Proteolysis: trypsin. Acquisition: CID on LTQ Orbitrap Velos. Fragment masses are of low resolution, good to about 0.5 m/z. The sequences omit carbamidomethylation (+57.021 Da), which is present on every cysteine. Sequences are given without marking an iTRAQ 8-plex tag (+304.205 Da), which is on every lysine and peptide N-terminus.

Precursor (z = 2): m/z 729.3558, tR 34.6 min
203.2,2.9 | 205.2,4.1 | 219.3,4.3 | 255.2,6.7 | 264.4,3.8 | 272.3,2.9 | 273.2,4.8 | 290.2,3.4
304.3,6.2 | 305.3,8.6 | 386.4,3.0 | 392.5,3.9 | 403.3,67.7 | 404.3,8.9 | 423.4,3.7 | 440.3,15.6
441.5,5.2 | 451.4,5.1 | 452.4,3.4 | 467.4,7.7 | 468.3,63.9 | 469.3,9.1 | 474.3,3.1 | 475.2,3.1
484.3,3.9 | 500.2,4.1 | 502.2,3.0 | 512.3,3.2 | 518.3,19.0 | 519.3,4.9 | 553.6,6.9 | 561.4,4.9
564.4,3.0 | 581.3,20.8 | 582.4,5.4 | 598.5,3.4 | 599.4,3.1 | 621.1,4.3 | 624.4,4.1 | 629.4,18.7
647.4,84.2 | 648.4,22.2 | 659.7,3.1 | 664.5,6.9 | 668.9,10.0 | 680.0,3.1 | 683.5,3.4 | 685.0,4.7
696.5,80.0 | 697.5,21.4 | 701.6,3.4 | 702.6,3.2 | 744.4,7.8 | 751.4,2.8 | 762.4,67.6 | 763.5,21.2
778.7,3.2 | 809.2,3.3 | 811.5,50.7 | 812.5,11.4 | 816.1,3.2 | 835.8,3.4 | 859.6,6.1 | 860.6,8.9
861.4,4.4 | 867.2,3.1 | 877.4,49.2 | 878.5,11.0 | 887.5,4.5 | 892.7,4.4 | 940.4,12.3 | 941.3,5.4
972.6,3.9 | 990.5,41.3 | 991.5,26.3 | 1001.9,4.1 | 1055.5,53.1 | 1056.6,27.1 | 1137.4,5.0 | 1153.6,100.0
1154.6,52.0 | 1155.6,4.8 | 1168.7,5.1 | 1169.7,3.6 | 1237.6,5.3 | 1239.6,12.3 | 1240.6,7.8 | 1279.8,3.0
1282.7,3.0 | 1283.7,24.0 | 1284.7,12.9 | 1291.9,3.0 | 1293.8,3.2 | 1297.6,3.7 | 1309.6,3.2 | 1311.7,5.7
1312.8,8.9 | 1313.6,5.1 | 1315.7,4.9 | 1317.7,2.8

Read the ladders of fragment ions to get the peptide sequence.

The precursor has m/z 729.3558 and charge 2+, which gives a neutral mass of 1456.697 Da.

y series, C-terminal residue first, counted from water plus a proton (19.018):
y2 290.2: +271.2 = possibly D + R (order not shown)
y3 403.3: +113.1 = L/I
y4 518.3: +115.0 = D
y5 647.4: +129.1 = E
y6 762.4: +115.0 = D
y7 877.4: +115.0 = D
y8 990.5: +113.1 = L/I
MH+ minus the last y ion: 467.2 = Y with the terminal +304.21

b series read N-terminus first; origin at a proton (1.007):
b1 468.3: +467.3 = Y with the terminal +304.21
b2 581.3: +113.0 = L/I
b3 696.5: +115.2 = D
b4 811.5: +115.0 = D
b5 940.4: +128.9 = E
b6 1055.5: +115.1 = D
b7 1168.7: +113.2 = L/I
b8 1283.7: +115.0 = D
The last b ion falls 156.0 short of MH+ minus water, which corresponds to R

The peptide assignment is YIDDEDLDR, for which the calculated mass is 1456.699 Da. Caveat: nothing in these steps tells L from I.

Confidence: 99%
Assigned peaks: {"272.3": "y2-H2O", "273.2": "y2-NH3", "290.2": "y2", "403.3": "y3", "404.3": "y3 13C", "440.3": "a1", "468.3": "b1", "469.3": "b1 13C", "500.2": "y4-H2O", "518.3": "y4", "519.3": "y4 13C", "581.3": "b2", "582.4": "b2 13C", "629.4": "y5-H2O", "647.4": "y5", "648.4": "y5 13C", "696.5": "b3", "697.5": "b3 13C", "744.4": "y6-H2O", "762.4": "y6", "763.5": "y6 13C", "811.5": "b4", "812.5": "b4 13C", "877.4": "y7", "878.5": "y7 13C", "940.4": "b5", "941.3": "b5 13C", "990.5": "y8", "991.5": "y8 13C", "1055.5": "b6", "1056.6": "b6 13C", "1168.7": "b7", "1169.7": "b7 13C", "1283.7": "b8", "1284.7": "b8 13C"}